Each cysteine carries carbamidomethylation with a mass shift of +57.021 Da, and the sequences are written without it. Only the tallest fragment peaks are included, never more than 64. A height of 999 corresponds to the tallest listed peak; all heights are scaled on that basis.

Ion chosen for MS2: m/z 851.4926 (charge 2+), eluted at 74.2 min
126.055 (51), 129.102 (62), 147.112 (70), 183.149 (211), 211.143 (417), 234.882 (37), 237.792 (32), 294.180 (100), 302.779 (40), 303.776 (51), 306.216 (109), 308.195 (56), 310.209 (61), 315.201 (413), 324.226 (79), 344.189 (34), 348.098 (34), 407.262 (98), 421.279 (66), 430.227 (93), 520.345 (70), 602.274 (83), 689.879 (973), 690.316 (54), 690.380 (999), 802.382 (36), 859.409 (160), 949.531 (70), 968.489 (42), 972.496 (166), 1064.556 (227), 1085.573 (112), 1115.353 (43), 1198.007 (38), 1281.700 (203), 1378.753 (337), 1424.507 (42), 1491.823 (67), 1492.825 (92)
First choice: LPLPPVILGSLGDDPAK (99%)
Formula: C79H132N18O23
Monoisotopic mass: 1700.9713 Da
Error: -0.4 ppm
Bond coverage: 11 of 16
Neutral mass: 1700.971 Da
Order not fixed by the main ion series: L1-P2, P5-V6, S10-L11, G12-D13, P15-A16
Peak identities:
ion	m/z
y1-H2O	129.102
y1	147.112
a2	183.149
b2	211.143
int PPV	294.180
b3-H2O	306.216
int PLP	308.195
int PVI	310.209
y3	315.201
b3	324.226
int LPPV	407.262
b4	421.279
y4	430.227
int PPVIL	520.345
y6	602.274
y14(2+)	689.879
y14(2+)+i	690.380
y8	802.382
y9	859.409
y10	972.496
y11	1085.573
y13	1281.700
y14	1378.753
y15	1491.823
y15+i	1492.825

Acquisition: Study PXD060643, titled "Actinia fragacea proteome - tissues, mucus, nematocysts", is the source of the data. Sampled organism(s): Actinia fragacea. Conditions of this sample: extract: SDT buffer protein extract, trypsin digest. The proteins had been digested by trypsin. Data were collected on Q Exactive HF.